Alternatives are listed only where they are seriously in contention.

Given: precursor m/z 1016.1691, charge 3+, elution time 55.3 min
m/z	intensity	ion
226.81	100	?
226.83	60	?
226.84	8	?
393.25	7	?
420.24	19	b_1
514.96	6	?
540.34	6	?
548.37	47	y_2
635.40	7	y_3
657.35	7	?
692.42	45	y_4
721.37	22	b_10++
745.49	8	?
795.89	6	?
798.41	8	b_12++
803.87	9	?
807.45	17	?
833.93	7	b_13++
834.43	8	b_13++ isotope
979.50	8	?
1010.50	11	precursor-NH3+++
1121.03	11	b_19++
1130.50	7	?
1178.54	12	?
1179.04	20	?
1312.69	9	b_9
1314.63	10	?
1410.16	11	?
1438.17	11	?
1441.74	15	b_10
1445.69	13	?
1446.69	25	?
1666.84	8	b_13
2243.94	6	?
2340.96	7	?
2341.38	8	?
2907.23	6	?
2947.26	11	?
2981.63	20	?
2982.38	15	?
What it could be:
#1 (tmtpro)-DVRPPAGWEEPGASNNSGDNGSPK(tmtpro), 0.90
Modified residues: a TMTpro tag on the N-terminus and a TMTpro tag on K24
Molecular formula: C117[13C]14H202N34[15N]4O45
Theoretical neutral mass: 3045.5037 Da
Precursor mass error: -6.0 ppm
Bond coverage: 9 of 23

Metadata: Digestion was done with trypsin. Measurements were performed with Orbitrap Fusion Lumos as the instrument.